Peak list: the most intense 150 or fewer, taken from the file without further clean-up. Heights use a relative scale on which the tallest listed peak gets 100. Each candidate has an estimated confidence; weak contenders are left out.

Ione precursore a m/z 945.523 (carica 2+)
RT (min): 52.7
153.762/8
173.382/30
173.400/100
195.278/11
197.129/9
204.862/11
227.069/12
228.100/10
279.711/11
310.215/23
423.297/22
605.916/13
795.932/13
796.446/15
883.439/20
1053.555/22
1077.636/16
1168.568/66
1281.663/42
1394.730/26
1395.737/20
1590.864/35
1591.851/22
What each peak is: 883.439 y7; 1053.555 y9 +GL; 1168.568 y10 +D; 1281.663 y11 +I; 1394.730 y12 +L; 1590.864 y14 +PV; 795.932 y14(2+); 197.129 int VP; 310.215 int PVL; 423.297 int PVLI; 1395.737 y12 13C
Sequences that fit:
1) LSVPVLIDGLYVMSLDR	probable
Modifications: none
Theoretical neutral mass: 1889.0332 Da
Matched intensity: 54%
Cleavages seen: 6 of 16
Protein match: Cytochrome c oxidase subunit 1 (ctaD2, A0A0D8FS82)
Protein's organism: Ferrimicrobium acidiphilum
Measured neutral mass: 1889.031 Da
Cleavage: one end was not made by the enzyme
Order not shown by the fragments: L1-V3, P4-V5, G9-L10, Y11-R17

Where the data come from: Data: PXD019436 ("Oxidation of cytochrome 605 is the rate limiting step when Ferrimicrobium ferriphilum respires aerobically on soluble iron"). Species: Ferrimicrobium acidiphilum DSM 19497. The study asks which respiratory proteins let the acidophilic actinobacterium Ferrimicrobium acidiphilum oxidise extracellular ferrous iron, combining in situ absorbance kinetics on intact cells with genomic and proteomic analysis. For the proteome, a single cell pellet was digested and fractionated offline into 12 fractions, each analysed by LC-MS/MS. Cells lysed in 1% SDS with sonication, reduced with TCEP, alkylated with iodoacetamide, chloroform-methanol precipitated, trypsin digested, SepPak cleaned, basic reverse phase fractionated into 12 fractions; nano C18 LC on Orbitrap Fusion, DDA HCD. Sample details: run type: fraction series; strain: DSM 19497; material: cells; fraction: basic reverse phase fraction 04. The digest was prepared with trypsin. Tandem mass spectra were obtained on Orbitrap Fusion by means of HCD fragmentation.